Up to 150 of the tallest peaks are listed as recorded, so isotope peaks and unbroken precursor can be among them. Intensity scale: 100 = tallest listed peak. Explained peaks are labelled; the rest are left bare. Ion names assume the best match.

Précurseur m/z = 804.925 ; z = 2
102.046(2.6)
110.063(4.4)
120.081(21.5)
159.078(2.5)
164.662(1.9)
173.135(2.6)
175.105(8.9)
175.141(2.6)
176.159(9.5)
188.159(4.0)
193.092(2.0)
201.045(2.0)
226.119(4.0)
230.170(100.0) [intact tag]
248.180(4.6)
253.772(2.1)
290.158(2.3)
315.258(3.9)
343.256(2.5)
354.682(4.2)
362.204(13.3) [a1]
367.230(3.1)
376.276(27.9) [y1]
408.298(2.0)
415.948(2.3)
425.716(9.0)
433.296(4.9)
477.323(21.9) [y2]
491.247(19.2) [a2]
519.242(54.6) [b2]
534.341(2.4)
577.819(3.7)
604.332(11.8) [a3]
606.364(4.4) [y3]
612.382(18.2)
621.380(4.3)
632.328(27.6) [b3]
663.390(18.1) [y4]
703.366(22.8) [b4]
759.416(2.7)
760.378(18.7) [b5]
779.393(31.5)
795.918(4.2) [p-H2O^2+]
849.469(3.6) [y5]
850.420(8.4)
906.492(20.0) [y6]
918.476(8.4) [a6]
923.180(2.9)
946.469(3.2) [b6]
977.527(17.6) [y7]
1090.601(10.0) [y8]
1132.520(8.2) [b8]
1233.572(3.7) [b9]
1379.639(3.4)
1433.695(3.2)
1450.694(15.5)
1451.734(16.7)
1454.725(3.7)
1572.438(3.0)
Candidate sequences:
#1 (+229.16)-C(+57.02)EIAGWGETK(+229.16) (0.99)
Chemical formula: C65[13C]8H115N15[15N]2O21S
Matched intensity: 65%
Cleavages seen: 8 of 9
Neutral mass: 1607.835 Da

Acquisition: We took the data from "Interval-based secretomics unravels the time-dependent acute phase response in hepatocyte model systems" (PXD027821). Sampled organism(s): Homo sapiens. Sample details: material: secretome (cell culture supernatant). The proteins underwent trypsin digestion. Note that the instrument was Q Exactive.